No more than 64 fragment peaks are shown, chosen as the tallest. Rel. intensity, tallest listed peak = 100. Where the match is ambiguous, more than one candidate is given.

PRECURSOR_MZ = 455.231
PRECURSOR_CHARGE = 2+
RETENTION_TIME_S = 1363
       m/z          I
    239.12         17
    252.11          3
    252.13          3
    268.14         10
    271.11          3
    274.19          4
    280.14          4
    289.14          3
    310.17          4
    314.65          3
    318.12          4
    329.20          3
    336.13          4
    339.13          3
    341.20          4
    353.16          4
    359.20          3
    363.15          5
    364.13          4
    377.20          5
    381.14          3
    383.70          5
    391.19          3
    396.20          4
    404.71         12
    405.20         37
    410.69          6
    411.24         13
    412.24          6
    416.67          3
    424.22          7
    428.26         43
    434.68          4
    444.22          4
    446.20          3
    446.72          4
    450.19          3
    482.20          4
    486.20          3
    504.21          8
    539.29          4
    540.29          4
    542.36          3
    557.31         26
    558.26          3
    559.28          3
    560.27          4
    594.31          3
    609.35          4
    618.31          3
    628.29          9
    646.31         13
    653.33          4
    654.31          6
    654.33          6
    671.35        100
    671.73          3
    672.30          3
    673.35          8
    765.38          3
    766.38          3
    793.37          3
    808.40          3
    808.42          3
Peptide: THNEPGVR
Conf.: 98%
Modified residues: none
Elemental formula: C37H60N14O13
Explained intensity: 51%
Protein's organism: Homo sapiens
Precursor neutral mass: 908.447 Da
Peptide ends: one end was not made by the enzyme
Assignments: 671.35: y6; 428.26: y4; 557.31: y5; 239.12: b2; 411.24: y4-NH3; 404.71: y7^2+; 654.33: y6-NH3; 482.20: b4; 396.20: y7-NH3^2+; 353.16: b3; 446.72: precursor-NH3^2+; 274.19: y2; 539.29: y5-H2O; 336.13: b3-NH3; 653.33: y6-H2O; 808.40: y7

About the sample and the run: Biological source: Homo sapiens. The digestion used trypsin. Which instrument? timsTOF Pro.